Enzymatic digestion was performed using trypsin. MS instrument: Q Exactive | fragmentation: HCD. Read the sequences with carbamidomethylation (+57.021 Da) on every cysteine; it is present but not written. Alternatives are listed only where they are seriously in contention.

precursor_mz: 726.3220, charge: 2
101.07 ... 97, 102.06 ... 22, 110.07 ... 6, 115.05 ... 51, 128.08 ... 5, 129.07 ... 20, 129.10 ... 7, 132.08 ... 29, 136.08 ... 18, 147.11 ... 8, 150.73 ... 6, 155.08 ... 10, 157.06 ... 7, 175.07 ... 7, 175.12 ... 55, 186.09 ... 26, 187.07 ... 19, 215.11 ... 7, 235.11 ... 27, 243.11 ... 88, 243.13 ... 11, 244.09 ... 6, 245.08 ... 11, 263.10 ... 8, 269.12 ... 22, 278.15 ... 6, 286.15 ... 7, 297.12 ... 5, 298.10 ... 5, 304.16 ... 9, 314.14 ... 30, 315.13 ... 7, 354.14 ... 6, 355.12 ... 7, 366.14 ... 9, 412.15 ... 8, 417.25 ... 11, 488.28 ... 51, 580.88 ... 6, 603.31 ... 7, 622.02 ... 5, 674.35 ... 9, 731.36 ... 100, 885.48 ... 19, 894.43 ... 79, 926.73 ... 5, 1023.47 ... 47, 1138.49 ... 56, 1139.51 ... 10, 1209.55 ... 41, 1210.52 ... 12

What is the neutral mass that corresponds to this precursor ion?
Mass (neutral) 1450.629 Da, computed as (m/z − 1.00728) × 2.

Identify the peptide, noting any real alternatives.
  GGQADEYGADALER	almost certain

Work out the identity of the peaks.
731.36 y7 | 101.07 immonium Q | 243.11 b3 | 894.43 y8 | 1138.49 y10 | 175.12 y1 | 115.05 b2 | 488.28 y4 | 1023.47 y9 | 1209.55 y11 | 314.14 b4 | 186.09 internal GQ | 102.06 immonium E | 129.07 internal GA | 187.07 internal AD | 136.08 immonium Y | 243.13 internal LE | 417.25 y3 | 245.08 internal DE | 674.35 y6 | 304.16 y2 | 412.15 b5-17 | 215.11 a3 | 603.31 y5 | 315.13 internal QAD | 286.15 y2-18 | 244.09 internal GAD | 297.12 b4-17